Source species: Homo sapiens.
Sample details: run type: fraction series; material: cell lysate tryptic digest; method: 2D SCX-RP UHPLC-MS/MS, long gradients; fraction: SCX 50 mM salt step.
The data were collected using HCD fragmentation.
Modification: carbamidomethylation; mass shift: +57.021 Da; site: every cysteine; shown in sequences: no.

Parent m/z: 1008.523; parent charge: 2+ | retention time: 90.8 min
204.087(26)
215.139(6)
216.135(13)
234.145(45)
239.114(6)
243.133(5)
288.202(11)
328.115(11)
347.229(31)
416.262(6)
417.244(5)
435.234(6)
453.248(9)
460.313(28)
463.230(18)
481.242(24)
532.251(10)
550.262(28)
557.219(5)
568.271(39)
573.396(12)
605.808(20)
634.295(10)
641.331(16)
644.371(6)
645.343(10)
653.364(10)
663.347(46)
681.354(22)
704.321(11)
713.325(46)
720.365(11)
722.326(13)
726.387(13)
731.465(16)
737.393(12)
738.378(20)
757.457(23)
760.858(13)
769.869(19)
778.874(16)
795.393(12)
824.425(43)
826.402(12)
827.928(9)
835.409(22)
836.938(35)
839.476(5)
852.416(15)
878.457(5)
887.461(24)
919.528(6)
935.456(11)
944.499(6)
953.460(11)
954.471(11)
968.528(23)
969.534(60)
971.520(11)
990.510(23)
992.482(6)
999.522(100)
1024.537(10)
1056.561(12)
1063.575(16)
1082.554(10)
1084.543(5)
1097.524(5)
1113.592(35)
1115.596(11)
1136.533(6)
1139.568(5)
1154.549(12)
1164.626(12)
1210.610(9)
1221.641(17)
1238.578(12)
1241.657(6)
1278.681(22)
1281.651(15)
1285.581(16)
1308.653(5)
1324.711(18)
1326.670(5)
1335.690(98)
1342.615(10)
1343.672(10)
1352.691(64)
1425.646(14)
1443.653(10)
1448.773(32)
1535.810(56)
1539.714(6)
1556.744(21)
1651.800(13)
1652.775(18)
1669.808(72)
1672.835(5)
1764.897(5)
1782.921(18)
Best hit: Q[+0.9840]LTHSLGGGTGSGMGTLLLSK
Estimated confidence: 0.50
Next best: Q[+0.9840]LTHSLGGGTGSGMGTLLISK (confidence 0.50)
Matched peaks (top candidate): 215.14 a2 | 216.14 y2-H2O | 234.15 y2 | 239.11 int TH | 243.13 b2 | 347.23 y3 | 453.25 a4 | 460.31 y4 | 463.23 b4-H2O | 481.24 b4 | 550.26 b5-H2O | 568.27 b5 | 573.40 y5 | 634.30 b14-H2O++ | 653.36 a6 | 663.35 b6-H2O | 681.35 b6 | 713.33 b16-H2O++ | 720.37 b7-H2O | 722.33 b16++ | 731.47 y7 | 738.38 b7 | 769.87 b17-H2O++ | 778.87 b17++ | 795.39 b8 | 824.43 a9 | 826.40 b18-H2O++ | 827.93 y18-H2O++ | 835.41 b18++ | 836.94 y18++ | 852.42 b9 | 878.46 y19-H2O++ | 887.46 y19++ | 919.53 y9 | 935.46 b20++ | 953.46 b10 | 954.47 b10 13C | 992.48 b11-H2O | 999.52 p-H2O++ | 1063.58 y11 | 1097.52 b12 | 1136.53 b13-H2O | 1154.55 b13 | 1164.63 y12 | 1221.64 y13 | 1278.68 y14 | 1285.58 b14 | 1335.69 y15 | 1342.62 b15 | 1425.65 b16-H2O | 1443.65 b16 | 1448.77 y16 | 1535.81 y17 | 1539.71 b17-NH3 | 1556.74 b17 | 1651.80 b18-H2O | 1652.78 b18-NH3 | 1669.81 b18 | 1764.90 b19-H2O | 1782.92 b19